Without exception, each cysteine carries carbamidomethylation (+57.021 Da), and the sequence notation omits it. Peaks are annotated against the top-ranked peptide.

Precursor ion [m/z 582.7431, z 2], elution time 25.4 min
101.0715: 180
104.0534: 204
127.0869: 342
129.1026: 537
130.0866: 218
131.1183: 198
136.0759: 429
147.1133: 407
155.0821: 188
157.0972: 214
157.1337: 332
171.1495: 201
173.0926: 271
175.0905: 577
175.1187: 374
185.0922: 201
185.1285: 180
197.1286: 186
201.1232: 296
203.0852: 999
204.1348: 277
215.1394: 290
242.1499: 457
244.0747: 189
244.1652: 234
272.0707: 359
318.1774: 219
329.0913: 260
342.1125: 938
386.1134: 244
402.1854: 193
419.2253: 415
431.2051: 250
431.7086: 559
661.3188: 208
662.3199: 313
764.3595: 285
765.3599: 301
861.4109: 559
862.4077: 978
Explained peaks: 147.11 [y1 +K], 204.13 [y2 +G], 318.18 [y3 +N], 419.23 [y4 +T], 272.07 [b2 +CQ(-nh3)], 329.09 [b3 +G], 386.11 [b4 +G], 129.10 [y1-H2O], 130.09 [y1-NH3], 244.07 [a2]
Candidate: CQ(-nh3)GGSCITNGK
Certainty: leaning
Not ruled out: n/a
Measured neutral mass: 1163.472 Da

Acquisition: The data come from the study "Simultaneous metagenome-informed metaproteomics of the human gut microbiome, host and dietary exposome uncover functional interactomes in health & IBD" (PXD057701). The study's record names Homo sapiens and Mus musculus. Proteins were digested with trypsin. The method of fragmentation was HCD.